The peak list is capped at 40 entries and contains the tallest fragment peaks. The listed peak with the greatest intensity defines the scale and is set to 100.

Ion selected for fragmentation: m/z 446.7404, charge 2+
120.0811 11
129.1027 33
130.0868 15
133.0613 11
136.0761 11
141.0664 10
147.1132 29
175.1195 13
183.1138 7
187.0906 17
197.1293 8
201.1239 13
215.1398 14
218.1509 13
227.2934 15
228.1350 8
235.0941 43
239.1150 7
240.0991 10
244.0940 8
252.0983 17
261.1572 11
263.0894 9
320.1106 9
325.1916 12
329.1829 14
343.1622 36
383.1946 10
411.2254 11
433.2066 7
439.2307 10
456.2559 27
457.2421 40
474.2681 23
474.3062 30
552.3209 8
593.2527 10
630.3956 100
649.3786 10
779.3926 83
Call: LC[+45.9877]GVSVIR
Confidence: confident, 99%
Could also be: n/a
Theoretical neutral mass: 891.4670 Da | Error: -0.9 ppm
Explained peaks: y1 at 175.1195 | y4 at 474.3062 | y6 at 630.3956 | y7 at 779.3926 | b2 at 263.0894 | b3 at 320.1106 | a2 at 235.0941

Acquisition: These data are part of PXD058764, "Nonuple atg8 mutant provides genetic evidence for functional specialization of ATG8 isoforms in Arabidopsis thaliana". The biological source of the sample is Arabidopsis thaliana. Conditions of this sample: strain: Col-0; material: seedlings, 7-day-old; extract: streptavidin pull-down of biotinylated proteins, on-bead trypsin digest. Proteolysis was carried out with trypsin. The mass spectrometer used was Orbitrap Exploris 480, with HCD as the fragmentation method.